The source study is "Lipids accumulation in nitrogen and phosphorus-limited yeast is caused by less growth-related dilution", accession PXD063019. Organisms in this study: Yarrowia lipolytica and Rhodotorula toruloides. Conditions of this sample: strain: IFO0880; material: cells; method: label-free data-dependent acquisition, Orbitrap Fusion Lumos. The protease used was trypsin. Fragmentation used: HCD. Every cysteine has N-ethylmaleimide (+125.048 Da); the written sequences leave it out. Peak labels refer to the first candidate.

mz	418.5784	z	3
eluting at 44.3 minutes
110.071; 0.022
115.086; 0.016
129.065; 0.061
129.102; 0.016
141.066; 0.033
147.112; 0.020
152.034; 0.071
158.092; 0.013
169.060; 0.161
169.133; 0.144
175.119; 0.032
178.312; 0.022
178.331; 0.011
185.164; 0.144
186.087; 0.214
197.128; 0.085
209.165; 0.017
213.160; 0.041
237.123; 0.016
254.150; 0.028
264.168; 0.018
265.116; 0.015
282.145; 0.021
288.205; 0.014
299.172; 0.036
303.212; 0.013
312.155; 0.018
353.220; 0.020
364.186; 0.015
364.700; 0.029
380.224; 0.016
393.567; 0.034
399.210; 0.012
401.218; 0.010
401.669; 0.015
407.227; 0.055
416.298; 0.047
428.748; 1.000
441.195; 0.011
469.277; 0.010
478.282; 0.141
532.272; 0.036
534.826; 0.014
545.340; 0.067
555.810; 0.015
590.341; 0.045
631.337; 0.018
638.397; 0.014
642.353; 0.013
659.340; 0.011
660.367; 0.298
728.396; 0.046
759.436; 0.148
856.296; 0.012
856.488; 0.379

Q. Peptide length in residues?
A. The peptide is 11 residues long.

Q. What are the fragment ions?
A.
mz,ion
147.112,y1
303.212,y2
416.298,y3
545.340,y4
660.367,y5
759.436,y6
380.224,y6 2+
856.488,y7
428.748,y7 2+
478.282,y8 2+
534.826,y9 2+
186.087,b2
299.172,b3
129.102,y1-H2O
264.168,y4-H2O 2+
642.353,y5-H2O
469.277,y8-H2O 2+
590.341,y10-NH3 2+
169.060,b2-NH3
282.145,b3-NH3
158.092,a2
169.133,int(VP-CO)
185.164,int(IV-CO)
197.128,int(VP)
213.160,int(IV)
312.155,int(PVD)
441.195,int(PVDE)

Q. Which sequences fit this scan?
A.
1) GQIVPVDELRK | 0.99

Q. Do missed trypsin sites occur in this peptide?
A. Missed sites: 1, after R10.